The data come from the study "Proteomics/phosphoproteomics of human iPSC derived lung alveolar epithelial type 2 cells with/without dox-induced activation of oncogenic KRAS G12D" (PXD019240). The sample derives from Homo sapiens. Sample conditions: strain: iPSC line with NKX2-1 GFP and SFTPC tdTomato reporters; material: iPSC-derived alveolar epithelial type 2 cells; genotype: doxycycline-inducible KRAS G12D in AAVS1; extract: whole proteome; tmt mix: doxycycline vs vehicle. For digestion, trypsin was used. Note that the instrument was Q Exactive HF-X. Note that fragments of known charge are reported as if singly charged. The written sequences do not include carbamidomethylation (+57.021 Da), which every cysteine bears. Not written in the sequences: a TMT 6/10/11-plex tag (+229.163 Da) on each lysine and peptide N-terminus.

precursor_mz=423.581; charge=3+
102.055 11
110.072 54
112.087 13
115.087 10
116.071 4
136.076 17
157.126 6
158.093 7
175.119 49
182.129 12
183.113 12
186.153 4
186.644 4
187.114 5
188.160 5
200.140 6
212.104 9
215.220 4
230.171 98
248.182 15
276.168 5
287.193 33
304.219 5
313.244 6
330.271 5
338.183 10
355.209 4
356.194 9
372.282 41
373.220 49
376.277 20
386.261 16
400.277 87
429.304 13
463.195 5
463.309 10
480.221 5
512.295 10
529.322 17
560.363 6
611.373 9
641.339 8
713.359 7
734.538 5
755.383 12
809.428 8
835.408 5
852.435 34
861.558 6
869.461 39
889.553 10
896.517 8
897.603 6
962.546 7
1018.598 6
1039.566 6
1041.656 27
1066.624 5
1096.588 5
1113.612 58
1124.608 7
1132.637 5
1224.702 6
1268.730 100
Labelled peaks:
- y1, 175.119
- y2, 276.168
- y3, 373.220
- y3²⁺, 187.114
- y4, 529.322
- y7, 869.461
- b1, 287.193
- b2, 400.277
- b4, 611.373
- b6, 896.517
- y1-NH3, 158.093
- y3-H2O, 355.209
- y3-NH3, 356.194
- y4-NH3, 512.295
- y5-NH3, 641.339
- y6-NH3, 755.383
- y7-NH3, 852.435
- a2, 372.282
- prec, 1268.730
- E immonium, 102.055
- R-NH3 immonium, 112.087
- cleaved tag, 230.171
Top hit: GIPNERPTR (0.99)
Modified residues: only the fixed ones; Formula: C51[13C]4H94N17[15N]O16; Theoretical neutral mass: 1267.7200 Da; Backbone bonds with an ion: 7 of 8